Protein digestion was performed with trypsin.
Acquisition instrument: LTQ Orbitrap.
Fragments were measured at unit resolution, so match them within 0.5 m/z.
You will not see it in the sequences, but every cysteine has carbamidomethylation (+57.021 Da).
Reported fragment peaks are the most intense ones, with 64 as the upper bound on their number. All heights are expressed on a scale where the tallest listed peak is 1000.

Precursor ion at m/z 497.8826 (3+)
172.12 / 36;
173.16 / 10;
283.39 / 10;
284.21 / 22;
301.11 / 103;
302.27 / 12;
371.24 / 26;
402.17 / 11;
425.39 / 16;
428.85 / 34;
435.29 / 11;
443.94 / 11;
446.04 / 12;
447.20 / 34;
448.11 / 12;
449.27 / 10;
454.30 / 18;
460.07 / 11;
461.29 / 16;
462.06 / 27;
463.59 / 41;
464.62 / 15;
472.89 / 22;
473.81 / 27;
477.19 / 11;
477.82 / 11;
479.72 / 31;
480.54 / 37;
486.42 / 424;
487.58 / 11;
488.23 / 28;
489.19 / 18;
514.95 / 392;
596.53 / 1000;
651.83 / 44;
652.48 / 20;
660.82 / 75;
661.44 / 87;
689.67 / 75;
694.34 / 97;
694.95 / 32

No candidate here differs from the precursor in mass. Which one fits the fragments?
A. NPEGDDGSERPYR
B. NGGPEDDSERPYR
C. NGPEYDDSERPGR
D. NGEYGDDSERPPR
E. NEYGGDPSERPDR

Pick D, NGEYGDDSERPPR. Matched b and y ions: 2 for A, 5 for B, 3 for C, 10 for D and 5 for E.

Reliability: almost certain
Labelled peaks: y6++ at 371.24 | y7++ +D at 428.85 | y8++ +D at 486.42 | y9++ +G at 514.95 | y10++ +Y at 596.53 | y11++ +E at 660.82 | b2 +NG at 172.12 | b3 +E at 301.11 | y11-H2O++ at 651.83 | b3-NH3 at 284.21 | b4-NH3 at 447.20 | b4-NH3 isotope at 448.11